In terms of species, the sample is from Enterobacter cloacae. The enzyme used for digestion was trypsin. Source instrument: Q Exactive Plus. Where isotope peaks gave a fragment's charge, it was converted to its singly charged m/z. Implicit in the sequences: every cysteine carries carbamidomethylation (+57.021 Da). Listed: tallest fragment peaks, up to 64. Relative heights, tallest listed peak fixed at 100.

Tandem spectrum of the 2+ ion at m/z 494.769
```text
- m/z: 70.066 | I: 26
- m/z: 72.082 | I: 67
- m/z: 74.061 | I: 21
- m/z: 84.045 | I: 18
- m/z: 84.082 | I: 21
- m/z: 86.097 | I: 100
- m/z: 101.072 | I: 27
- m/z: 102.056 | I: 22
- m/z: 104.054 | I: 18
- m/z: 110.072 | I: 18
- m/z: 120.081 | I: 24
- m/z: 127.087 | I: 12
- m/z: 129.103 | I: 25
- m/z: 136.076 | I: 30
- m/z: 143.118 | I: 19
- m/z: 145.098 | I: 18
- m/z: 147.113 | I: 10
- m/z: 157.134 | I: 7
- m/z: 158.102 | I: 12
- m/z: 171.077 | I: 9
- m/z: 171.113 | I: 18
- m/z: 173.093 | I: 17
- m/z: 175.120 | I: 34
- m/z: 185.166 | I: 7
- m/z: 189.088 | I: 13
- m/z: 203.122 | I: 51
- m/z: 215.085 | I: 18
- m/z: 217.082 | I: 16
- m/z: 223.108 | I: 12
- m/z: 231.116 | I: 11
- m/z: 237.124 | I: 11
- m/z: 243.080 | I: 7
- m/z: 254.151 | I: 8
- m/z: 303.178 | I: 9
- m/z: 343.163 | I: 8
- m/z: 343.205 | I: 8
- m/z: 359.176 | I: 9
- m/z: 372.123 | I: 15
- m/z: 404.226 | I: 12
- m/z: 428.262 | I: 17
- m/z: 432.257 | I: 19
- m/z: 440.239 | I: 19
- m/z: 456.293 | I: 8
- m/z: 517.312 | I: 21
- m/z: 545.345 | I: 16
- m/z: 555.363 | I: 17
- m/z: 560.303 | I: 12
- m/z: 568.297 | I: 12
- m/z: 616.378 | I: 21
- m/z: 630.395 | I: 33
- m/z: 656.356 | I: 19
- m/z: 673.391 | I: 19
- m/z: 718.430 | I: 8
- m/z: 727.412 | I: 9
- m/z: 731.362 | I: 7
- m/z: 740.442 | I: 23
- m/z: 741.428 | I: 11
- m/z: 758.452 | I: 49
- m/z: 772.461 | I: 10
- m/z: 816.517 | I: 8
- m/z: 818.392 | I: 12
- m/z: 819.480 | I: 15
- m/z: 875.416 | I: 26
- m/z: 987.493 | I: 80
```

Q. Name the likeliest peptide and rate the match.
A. TDVINDLAK [very high]

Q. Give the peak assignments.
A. 72.082: Imm-V, 74.061: a1, 84.082: Imm-K-17, 86.097: Imm-L/I, 129.103: y1-18, 147.113: y1, 189.088: a2, 217.082: b2, 343.163: int IND, 560.303: y5, 656.356: y6-17, 673.391: y6, 772.461: y7

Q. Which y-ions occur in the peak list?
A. y1, y5, y6 and y7.

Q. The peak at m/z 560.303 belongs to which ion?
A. The peak at m/z 560.303 comes from y5, that is, the last 5 residues (NDLAK), charge 1+.

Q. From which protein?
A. Uncharacterized protein (HWQ14_14500, A0A7H8UG22), residues 213 to 221.